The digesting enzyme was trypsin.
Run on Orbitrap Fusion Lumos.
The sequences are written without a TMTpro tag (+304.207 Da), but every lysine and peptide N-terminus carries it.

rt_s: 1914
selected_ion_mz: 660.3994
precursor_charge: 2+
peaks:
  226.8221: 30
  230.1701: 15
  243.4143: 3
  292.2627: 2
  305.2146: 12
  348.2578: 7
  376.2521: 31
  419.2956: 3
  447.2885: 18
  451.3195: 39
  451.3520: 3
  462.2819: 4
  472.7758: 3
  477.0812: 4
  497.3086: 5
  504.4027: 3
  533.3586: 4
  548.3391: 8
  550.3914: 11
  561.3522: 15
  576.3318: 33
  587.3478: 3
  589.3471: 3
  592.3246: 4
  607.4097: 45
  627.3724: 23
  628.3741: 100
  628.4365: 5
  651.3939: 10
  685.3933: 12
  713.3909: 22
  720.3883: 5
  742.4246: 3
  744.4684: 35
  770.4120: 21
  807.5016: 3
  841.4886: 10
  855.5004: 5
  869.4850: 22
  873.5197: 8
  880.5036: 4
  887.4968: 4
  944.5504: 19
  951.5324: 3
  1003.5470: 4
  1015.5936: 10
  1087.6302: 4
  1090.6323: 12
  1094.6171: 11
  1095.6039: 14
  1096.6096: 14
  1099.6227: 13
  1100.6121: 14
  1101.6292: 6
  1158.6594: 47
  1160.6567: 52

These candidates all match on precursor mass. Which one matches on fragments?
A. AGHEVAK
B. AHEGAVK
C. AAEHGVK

AAEHGVK, choice C. In terms of matched b and y ions, the counts are 5 for A, 8 for B and 13 for C.

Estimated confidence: 99%
Labelled peaks: {"tag ion": 305.2146, "a1": 348.2578, "b1": 376.2521, "a2": 419.2956, "b2": 447.2885, "y1": 451.3195, "y6++": 472.7758, "y2-NH3": 533.3586, "a3": 548.3391, "y2": 550.3914, "b3": 576.3318, "y3": 607.4097, "p-H2O++": 651.3939, "a4": 685.3933, "b4": 713.3909, "y4": 744.4684, "b5": 770.4120, "a6": 841.4886, "y5-H2O": 855.5004, "b6": 869.4850, "y5": 873.5197, "y6": 944.5504}